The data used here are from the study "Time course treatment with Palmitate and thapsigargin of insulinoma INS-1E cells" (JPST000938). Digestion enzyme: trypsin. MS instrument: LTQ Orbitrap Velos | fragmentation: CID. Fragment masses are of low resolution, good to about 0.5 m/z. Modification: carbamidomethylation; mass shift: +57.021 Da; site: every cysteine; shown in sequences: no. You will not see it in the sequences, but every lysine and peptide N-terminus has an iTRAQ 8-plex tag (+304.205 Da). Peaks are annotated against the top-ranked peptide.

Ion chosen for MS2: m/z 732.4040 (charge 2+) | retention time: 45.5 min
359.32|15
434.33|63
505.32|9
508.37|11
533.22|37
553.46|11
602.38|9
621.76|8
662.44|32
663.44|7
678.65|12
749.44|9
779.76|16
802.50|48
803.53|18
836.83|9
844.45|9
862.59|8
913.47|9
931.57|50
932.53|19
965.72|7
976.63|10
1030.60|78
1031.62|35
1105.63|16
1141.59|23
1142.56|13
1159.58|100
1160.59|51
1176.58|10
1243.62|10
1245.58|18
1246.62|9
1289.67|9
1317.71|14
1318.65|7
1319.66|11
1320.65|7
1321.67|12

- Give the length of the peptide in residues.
  The peptide is 10 residues long.

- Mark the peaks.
  359.32 y3 | 434.33 b1 | 505.32 a2 | 533.22 b2 | 602.38 y5 | 662.44 b3 | 663.44 b3 isotope | 749.44 b4 | 802.50 y7 | 803.53 y7 isotope | 844.45 b5-H2O | 862.59 b5 | 913.47 y8-H2O | 931.57 y8 | 932.53 y8 isotope | 976.63 b6 | 1030.60 y9 | 1031.62 y9 isotope | 1105.63 b7 | 1176.58 b8 | 1289.67 b9

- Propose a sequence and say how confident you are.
  EVESLNEALR [0.99]

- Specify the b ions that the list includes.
  b1, b2, b3, b4, b5, b6, b7, b8 and b9.